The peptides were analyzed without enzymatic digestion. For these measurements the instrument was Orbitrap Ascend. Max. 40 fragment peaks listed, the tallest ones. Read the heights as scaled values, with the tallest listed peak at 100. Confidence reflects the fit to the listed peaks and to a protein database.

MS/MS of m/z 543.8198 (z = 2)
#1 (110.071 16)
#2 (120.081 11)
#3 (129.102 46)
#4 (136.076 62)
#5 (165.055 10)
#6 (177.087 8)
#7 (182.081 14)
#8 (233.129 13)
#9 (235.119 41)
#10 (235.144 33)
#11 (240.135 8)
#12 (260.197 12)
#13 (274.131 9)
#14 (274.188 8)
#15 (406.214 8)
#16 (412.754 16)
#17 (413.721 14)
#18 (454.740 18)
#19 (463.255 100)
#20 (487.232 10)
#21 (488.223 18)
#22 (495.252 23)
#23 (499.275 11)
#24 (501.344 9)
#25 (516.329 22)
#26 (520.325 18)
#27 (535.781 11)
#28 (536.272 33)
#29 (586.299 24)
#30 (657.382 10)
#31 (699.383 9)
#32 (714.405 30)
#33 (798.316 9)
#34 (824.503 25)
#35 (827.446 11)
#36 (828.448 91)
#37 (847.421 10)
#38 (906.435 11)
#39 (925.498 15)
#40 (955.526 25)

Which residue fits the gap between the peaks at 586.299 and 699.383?
The peaks are 113.084 apart, matching leucine or isoleucine (L/I) with residue mass 113.084.

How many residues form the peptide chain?
9 residues in total.

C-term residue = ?
Leucine or isoleucine, i.e. L/I.

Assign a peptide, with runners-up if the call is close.
VYSHVIQKL (99%)

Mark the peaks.
y2 260.197
y4 501.344
y7 824.503
y7^2+ 412.754
b4 487.232
b5 586.299
b6 699.383
b7 827.446
a2 235.144
imm H 110.071
imm Y 136.076
Probable co-eluting peptide: YPNGHFVRV (2+, m/z 544.79): y2 274.188, y4 520.325, y5 657.382, y6 714.405, y7 828.448, y8 925.498